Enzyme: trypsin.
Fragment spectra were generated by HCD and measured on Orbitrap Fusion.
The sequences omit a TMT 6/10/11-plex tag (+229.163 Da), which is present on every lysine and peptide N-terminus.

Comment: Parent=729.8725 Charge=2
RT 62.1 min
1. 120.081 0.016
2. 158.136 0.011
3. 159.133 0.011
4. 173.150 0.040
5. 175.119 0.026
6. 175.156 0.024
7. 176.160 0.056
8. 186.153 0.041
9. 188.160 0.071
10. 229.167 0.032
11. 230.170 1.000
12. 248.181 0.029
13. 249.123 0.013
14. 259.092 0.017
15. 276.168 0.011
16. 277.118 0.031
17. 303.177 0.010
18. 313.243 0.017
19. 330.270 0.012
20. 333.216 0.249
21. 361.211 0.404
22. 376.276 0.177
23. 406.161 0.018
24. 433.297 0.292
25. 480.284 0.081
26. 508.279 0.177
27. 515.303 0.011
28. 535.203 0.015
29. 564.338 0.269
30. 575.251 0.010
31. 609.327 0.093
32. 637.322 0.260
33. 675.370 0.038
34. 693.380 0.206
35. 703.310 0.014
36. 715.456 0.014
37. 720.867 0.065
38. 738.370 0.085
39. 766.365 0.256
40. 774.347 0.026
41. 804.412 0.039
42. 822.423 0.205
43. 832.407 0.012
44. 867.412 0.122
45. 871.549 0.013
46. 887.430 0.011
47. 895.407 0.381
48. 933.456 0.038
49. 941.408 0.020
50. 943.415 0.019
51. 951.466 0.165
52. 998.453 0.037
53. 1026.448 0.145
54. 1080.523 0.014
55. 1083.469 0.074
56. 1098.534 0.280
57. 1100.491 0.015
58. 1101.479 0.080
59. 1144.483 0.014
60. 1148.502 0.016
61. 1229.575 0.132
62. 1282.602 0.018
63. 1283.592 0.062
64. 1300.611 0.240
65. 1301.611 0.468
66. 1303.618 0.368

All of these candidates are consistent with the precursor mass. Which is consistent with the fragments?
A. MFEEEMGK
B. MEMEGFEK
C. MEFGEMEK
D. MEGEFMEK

A = MFEEEMGK.

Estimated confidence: 99%
Matched peaks:
120.081 immonium F
230.170 intact tag
249.123 int. FE-CO
259.092 int. EE
277.118 int. FE
333.216 a1
361.211 b1
376.276 y1
406.161 int. FEE
433.297 y2
480.284 a2
508.279 b2
535.203 int. FEEE
564.338 y3
609.327 a3
637.322 b3
675.370 y4-H2O
693.380 y4
720.867 parent-H2O 2+
738.370 a4
766.365 b4
804.412 y5-H2O
822.423 y5
867.412 a5
895.407 b5
933.456 y6-H2O
951.466 y6
998.453 a6
1026.448 b6
1080.523 y7-H2O
1083.469 b7
1098.534 y7